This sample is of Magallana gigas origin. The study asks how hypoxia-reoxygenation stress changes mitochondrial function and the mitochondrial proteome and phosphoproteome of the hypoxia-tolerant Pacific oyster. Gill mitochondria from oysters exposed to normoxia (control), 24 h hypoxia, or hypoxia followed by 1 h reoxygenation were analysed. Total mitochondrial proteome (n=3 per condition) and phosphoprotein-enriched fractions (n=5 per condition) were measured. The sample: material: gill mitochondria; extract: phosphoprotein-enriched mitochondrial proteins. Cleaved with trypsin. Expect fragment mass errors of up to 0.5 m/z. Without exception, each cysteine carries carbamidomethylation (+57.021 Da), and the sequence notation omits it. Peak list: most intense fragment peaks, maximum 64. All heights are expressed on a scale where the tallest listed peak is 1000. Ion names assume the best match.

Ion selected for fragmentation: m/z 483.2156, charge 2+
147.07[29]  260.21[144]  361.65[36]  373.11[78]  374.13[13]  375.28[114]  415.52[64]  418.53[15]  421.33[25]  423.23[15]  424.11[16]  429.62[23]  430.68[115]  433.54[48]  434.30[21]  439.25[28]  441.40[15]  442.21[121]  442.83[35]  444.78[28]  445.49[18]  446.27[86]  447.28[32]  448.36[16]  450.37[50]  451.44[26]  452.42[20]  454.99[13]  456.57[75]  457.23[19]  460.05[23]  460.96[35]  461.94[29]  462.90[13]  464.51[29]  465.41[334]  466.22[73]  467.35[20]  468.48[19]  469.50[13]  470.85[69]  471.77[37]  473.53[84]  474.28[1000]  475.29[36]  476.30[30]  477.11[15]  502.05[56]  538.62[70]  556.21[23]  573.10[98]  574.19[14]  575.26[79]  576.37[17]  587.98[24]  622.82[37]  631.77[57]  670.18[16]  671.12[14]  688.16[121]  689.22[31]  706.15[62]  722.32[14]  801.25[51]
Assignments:
m/z 147.07: y1
m/z 260.21: y2
m/z 361.65: y6(2+)
m/z 373.11: b3-H2O
m/z 375.28: y3
m/z 446.27: y4
m/z 447.28: y4 isotope
m/z 474.28: precursor-H2O(2+)
m/z 573.10: b5-H2O
m/z 575.26: y5
m/z 576.37: y5 isotope
m/z 688.16: b6-H2O
m/z 706.15: b6
m/z 801.25: b7-H2O
Sequences that fit:
1. ENM[Oxidation]EADIK - 99%
PTMs: oxidation on M3; Intensity explained: 49%; Bond coverage: 6 of 7; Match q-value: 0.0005; Observed mass: 964.417 Da; Order not fixed by the main ion series: E1-N2